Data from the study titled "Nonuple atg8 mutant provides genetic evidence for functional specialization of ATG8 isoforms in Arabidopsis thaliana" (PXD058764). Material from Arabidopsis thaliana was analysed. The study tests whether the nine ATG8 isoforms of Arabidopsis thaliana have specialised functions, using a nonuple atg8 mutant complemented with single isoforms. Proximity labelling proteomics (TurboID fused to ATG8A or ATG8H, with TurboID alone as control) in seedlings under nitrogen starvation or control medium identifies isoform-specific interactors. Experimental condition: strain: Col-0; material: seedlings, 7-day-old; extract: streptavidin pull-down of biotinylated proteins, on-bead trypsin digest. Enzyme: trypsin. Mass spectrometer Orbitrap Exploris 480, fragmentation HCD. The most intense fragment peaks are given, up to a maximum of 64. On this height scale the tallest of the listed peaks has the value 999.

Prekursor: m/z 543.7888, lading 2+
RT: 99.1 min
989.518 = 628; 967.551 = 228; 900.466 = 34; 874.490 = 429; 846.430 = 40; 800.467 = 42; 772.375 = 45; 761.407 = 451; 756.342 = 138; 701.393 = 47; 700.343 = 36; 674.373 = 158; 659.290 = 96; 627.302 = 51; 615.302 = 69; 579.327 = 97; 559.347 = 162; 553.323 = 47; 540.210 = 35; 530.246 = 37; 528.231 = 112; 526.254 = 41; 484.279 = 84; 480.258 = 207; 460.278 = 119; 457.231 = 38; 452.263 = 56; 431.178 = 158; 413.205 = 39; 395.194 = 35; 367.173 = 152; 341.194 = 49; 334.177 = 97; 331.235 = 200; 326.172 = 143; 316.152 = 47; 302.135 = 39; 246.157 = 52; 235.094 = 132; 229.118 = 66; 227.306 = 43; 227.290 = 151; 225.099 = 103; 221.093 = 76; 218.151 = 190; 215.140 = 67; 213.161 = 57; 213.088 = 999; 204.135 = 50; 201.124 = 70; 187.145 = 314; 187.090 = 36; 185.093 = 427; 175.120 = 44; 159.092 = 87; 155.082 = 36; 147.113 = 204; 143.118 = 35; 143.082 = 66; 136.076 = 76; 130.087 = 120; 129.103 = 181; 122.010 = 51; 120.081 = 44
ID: PDLSDVELAK (high)
Modifications: none
Molecular formula: C47H79N11O18
Monoisotopic mass: 1085.5605 Da
Cleavage: one end was not made by the enzyme
Ion assignments: {"147.113": "y1+", "218.151": "y2+", "331.235": "y3+", "460.278": "y4+", "559.347": "y5+", "674.373": "y6+", "761.407": "y7+", "874.490": "y8+", "989.518": "y9+", "213.088": "b2+", "326.172": "b3+", "413.205": "b4+", "528.231": "b5+", "627.302": "b6+", "756.342": "b7+", "129.103": "y1-H2O+", "130.087": "y1-NH3+", "201.124": "y2-NH3+", "395.194": "b4-H2O+", "185.093": "a2+", "229.118": "internal-DL", "302.135": "internal-SDV", "316.152": "internal-DLS", "431.178": "internal-DLSD", "457.231": "internal-DVEL"}